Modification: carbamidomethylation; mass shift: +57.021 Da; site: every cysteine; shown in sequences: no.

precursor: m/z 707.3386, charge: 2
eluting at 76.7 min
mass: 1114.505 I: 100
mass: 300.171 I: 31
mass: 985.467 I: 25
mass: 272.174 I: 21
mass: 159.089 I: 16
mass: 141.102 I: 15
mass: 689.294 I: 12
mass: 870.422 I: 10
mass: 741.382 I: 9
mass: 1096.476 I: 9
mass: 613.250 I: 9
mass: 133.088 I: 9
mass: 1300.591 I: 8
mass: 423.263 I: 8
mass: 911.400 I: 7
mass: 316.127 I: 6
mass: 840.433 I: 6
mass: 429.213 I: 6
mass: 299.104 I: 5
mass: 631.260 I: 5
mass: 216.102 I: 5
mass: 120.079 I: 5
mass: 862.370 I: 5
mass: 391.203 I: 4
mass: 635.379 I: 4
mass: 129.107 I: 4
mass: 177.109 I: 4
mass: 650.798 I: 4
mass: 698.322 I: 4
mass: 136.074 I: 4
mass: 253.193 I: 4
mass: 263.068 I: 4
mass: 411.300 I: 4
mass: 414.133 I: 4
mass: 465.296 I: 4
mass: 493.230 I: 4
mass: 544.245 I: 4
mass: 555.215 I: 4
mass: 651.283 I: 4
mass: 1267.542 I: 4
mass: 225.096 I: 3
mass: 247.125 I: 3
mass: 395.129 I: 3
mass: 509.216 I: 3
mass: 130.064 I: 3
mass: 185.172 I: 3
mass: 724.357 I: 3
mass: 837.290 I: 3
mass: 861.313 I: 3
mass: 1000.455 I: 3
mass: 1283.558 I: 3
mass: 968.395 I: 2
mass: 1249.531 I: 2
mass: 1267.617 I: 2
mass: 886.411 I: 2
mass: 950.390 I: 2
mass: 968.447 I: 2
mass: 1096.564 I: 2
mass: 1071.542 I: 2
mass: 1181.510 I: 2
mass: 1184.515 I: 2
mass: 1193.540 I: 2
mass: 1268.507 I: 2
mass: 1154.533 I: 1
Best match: IWEDEGFNYIK
Certainty: 0.99
Precursor mass error: +1.0 ppm | Intensity explained: 63% | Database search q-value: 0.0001 | Precursor neutral mass: 1412.663 Da | Order taken from the database: G6-N8, Y9-I10
Marked peaks: y3 +YIK 423.263; y6 +GFN 741.382; y7 +E 870.422; y8 +D 985.467; y8++ 493.230; y9 +E 1114.505; y10 +W 1300.591; y10++ 650.798; b2 +IW 300.171; b3 +E 429.213; b4 +D 544.245; b10 1267.542; y6-NH3 724.357; y8-NH3 968.447; y9-H2O 1096.476; y10-NH3 1283.558; b10-H2O 1249.531; a2 272.174; parent-H2O++ 698.322; internal WE 316.127; immonium F 120.079; immonium Y 136.074; immonium W 159.089

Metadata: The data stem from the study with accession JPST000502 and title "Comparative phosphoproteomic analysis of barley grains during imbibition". The sample: organism: Hordeum vulgare; strain: Golden Promise; material: embryo; extract: phosphopeptide enrichment (HAMMOC, titania). Digestion of the proteins employed trypsin. MS used: TripleTOF 5600.